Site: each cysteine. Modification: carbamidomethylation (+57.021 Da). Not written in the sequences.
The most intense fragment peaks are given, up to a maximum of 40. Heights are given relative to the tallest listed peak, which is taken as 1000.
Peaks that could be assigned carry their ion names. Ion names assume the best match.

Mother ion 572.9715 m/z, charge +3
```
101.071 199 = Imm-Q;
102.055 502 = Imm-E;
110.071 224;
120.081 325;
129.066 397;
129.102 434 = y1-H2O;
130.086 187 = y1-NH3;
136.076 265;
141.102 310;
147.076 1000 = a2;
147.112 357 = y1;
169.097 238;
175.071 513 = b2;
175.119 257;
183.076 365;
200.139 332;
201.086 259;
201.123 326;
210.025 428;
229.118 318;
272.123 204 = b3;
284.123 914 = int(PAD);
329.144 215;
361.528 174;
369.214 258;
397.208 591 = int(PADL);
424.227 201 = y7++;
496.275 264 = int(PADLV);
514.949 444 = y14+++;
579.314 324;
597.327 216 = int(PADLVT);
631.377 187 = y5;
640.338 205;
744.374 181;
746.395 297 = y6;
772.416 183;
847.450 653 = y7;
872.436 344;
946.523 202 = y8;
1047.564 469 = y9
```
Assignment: SSPADLVTVTDQKVEK (99%)
Modifications: none; Elemental formula: C73H125N19O28; Calculated mass: 1715.8941 Da; Mass error: -0.9 ppm; Share of listed intensity explained: 57%; Backbone bonds with an ion: 8 of 15; Protein: Inositol monophosphatase 1 (Impa1, O55023); Neutral mass: 1715.893 Da; Stretches of unproven order: A4-V7, Q12-E15

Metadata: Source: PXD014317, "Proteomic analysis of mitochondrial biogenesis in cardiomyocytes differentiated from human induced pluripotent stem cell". Species in the dataset: Homo sapiens and Mus musculus. The sample: material: heart; time: neonatal (postnatal day 1); extract: mitochondria-enriched protein extract. The protease here was trypsin. Data acquired on Q Exactive.